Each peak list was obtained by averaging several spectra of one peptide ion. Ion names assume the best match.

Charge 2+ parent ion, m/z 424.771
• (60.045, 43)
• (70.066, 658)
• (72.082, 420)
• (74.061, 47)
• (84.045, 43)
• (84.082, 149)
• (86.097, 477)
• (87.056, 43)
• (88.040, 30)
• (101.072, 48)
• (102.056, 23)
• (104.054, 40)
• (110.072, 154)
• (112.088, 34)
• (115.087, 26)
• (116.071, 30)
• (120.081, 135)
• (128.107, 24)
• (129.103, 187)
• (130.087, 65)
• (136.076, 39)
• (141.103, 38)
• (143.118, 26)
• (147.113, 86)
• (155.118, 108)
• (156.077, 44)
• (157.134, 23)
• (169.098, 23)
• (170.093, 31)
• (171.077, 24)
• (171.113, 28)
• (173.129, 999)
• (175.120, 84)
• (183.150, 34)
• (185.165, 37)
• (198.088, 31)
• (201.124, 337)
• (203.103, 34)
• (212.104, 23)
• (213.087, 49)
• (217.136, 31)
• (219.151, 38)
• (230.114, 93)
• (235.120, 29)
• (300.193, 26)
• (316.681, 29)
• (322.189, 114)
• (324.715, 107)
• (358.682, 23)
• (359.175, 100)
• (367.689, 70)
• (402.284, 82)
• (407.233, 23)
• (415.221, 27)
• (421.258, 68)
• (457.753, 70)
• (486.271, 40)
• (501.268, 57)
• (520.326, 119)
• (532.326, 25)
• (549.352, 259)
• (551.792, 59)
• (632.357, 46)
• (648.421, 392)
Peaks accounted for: 60.045 -> a1+, 72.082 -> Imm-V, 84.082 -> Imm-K-NH3, 86.097 -> Imm-L/I, 112.088 -> Imm-R-NH3, 120.081 -> Imm-F, 129.103 -> y1-H2O+, 130.087 -> y1-NH3+, 147.113 -> y1+, 173.129 -> a2+, 201.124 -> b2+, 300.193 -> b3+, 324.715 -> y5++, 402.284 -> y3+, 532.326 -> y4-NH3+, 549.352 -> y4+, 648.421 -> y5+
Best candidate: SIVFVRK
Estimated probability: 95%
Calculated monoisotopic mass: 847.5280 Da; Share of listed intensity explained: 57%; From protein: ATP-dependent RNA helicase SrmB (srmB, P21507); Species: Escherichia coli; Stretches of unproven order: S1-I2, V5-R6

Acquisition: The specimen is from Escherichia coli. Fragmentation mode: HCD.